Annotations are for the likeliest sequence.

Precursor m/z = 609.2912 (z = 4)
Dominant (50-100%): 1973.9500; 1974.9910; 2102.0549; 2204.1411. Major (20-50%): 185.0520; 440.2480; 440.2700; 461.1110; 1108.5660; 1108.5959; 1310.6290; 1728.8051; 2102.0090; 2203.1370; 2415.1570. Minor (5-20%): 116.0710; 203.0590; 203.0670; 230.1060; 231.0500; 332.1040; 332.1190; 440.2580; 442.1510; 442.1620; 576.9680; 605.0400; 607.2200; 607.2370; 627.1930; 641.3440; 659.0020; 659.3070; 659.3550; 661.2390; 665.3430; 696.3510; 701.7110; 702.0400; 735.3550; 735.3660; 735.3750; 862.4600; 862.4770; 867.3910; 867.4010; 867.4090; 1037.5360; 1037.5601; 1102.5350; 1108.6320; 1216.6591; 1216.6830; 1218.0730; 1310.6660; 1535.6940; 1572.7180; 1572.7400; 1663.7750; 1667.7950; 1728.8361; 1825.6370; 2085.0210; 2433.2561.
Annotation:
mz,ion
116.0710,y1 +P
440.2580,y4 +PRA
440.2480,y8²⁺
1037.5601,y10 +AS
1108.5959,y11 +A
1310.6290,y13 +SD
1572.7400,y15 +FD
1728.8361,y16 +R
576.9680,y16³⁺
1974.9910,y18 +FV
659.0020,y18³⁺
701.7110,y19³⁺ +Q
2204.1411,y20 +T
1102.5350,y20²⁺
735.3660,y20³⁺
332.1040,b3 +DDT
607.2370,b5 +QF
862.4600,y8-NH3
2085.0210,y19-H2O
442.1620,b4-H2O
203.0670,a2
605.0400,p-NH3⁴⁺
702.0400,y19³⁺ 13C
Candidates, best first: {"DDTQFVRFDSDAASPRGEPRAP": "99%"}
Modifications: none | Mass error: +2.0 ppm | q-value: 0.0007 | Source protein: HLA class I histocompatibility antigen, C alpha chain (HLA-C, P10321) | Species: Homo sapiens | Neutral mass: 2433.136 Da

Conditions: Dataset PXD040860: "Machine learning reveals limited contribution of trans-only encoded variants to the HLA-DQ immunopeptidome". Species: Homo sapiens. Sample conditions: run type: fraction series; strain: IHW09031; material: HLA-homozygous B lymphoblastoid cells; medium: RPMI with 15% fetal bovine serum and sodium pyruvate; extract: HLA-DQ-bound peptides (SPVL3 antibody affinity eluate); fraction: RP-HPLC fraction 20. Was there a digestion step? No, the peptides were measured without protease treatment. Spectra were acquired on TripleTOF 5600.